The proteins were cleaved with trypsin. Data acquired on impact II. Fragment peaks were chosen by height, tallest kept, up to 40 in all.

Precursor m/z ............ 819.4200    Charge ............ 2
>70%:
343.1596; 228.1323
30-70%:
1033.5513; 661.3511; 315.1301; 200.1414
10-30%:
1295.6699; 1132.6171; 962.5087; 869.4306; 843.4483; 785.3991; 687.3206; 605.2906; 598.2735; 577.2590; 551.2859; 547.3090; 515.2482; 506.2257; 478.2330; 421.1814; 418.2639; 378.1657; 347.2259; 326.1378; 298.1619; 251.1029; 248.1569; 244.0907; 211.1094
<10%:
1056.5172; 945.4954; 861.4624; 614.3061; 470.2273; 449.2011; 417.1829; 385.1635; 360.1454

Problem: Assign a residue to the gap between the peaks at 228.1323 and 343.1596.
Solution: The spacing of 115.0273 matches aspartate (D), whose residue mass is 115.0269.

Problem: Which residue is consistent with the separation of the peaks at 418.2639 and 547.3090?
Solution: Delta = 129.0451; match: glutamate (E) (residue mass 129.0426).

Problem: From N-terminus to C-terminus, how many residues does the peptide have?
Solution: It has 15 residues.

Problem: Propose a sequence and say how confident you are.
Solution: NLDYVATSINEAVTK [99%]

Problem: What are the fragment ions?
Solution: {"200.1414": "a2", "211.1094": "b2-NH3", "228.1323": "b2", "244.0907": "internal-NE", "248.1569": "y2", "315.1301": "internal-NEA", "326.1378": "b3-NH3", "343.1596": "b3", "347.2259": "y3", "378.1657": "internal-DYV", "418.2639": "y4", "449.2011": "internal-DYVA", "506.2257": "b4", "547.3090": "y5", "605.2906": "b5", "661.3511": "y6", "843.4483": "y8-H2O", "861.4624": "y8", "945.4954": "y9-NH3", "962.5087": "y9", "1033.5513": "y10", "1132.6171": "y11", "1295.6699": "y12"}

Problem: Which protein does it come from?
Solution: Aspartate aminotransferase, cytoplasmic (Got1, P13221), residues 397 to 411.